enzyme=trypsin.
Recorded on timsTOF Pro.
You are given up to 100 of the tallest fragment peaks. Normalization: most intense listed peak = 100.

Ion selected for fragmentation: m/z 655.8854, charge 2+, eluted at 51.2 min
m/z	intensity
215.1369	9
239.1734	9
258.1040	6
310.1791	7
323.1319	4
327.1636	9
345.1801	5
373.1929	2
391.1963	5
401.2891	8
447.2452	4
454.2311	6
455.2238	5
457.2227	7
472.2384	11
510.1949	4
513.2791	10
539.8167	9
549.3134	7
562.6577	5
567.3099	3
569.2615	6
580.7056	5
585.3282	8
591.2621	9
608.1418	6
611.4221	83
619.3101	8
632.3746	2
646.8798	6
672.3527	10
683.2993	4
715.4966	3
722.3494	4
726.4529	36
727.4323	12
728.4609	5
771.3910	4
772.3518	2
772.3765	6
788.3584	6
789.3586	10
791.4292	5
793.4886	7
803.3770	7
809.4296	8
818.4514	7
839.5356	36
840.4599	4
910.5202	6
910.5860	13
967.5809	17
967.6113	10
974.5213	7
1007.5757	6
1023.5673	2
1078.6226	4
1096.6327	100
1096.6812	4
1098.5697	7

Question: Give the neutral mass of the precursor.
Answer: 1309.756 Da, found by subtracting 1.00728 from the m/z and multiplying the difference by 2.

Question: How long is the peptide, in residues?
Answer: 12 amino acid residues.

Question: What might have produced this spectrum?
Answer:
1. TIQ(+0.98)GALDPLLLR: secure, 99%

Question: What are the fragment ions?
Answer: b2 215.1369; y3 401.2891; b5-H2O 454.2311; b5 472.2384; y10-H2O 2+ 539.8167; b6-H2O 567.3099; b6 585.3282; y5 611.4221; precursor-H2O 2+ 646.8798; y6 726.4529; y7 839.5356; y8 910.5860; y9 967.5809; b10 1023.5673; y10-H2O 1078.6226; y10 1096.6327

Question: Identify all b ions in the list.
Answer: b2, b5, b6 and b10.

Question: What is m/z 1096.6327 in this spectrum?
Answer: m/z 1096.6327 is assigned as y10, that is, the last 10 residues (QGALDPLLLR), charge 1+.

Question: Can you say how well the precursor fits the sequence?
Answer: m/z calculated: 655.8876. Resulting error: -3.3 ppm.